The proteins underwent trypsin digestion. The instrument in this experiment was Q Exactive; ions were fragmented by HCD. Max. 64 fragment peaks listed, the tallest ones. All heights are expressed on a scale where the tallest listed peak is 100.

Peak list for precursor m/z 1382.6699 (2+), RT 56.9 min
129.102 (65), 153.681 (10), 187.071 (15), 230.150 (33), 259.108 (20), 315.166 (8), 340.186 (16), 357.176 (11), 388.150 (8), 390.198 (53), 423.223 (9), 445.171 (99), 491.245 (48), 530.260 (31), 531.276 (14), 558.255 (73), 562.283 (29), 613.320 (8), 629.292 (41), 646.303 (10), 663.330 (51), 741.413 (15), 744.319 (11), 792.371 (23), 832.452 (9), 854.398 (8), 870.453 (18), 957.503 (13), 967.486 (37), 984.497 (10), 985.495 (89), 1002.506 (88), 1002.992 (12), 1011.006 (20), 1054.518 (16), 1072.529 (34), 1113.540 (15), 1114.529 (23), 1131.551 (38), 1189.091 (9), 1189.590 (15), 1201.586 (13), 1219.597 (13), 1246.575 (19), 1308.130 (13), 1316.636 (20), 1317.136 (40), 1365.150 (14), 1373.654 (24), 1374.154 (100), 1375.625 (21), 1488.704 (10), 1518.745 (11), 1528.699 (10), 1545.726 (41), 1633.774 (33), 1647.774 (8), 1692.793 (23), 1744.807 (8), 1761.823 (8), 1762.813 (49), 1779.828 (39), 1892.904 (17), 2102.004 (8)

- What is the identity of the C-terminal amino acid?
  N, asparagine.

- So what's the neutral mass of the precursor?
  It is 2763.325 Da, since (m/z − 1.00728) × 2 gives that value.

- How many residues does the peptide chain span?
  It has 25 residues.

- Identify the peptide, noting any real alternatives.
  (pyro)-QFEGLADKLSFGLEDEPLETATKEN [confident]

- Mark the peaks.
  internal-EG 187.071, internal-TK 230.150, b(2) 259.108, internal-ADK 315.166, internal-EPL 340.186, internal-GLAD 357.176, b(3) 388.150, y(3) 390.198, b(4) 445.171, y(4) 491.245, a(5) 530.260, b(5) 558.255, y(5) 562.283, internal-PLETAT 613.320, b(6) 629.292, y(6)-NH3 646.303, y(6) 663.330, b(7) 744.319, y(7) 792.371, b(8)-H2O 854.398, a(9) 957.503, b(9)-H2O 967.486, y(9)-H2O 984.497, b(9) 985.495, y(9) 1002.506, y(18)++ 1011.006, b(10)-H2O 1054.518, b(10) 1072.529, y(10)-H2O 1113.540, y(10)-NH3 1114.529, y(10) 1131.551, y(22)++ 1189.091, y(22)++ isotope 1189.590, b(11)-H2O 1201.586, b(11) 1219.597, y(11) 1246.575, b(24)-NH3++ 1308.130, b(24)++ 1316.636, b(24)++ isotope 1317.136, p-H2O++ 1373.654, p-NH3++ 1374.154, y(12) 1375.625, y(13) 1488.704, b(14) 1518.745, y(14)-NH3 1528.699, y(14) 1545.726, b(15) 1633.774, y(15) 1692.793, b(16)-H2O 1744.807, y(16)-H2O 1761.823, b(16) 1762.813, y(16) 1779.828, y(17) 1892.904, b(19) 2102.004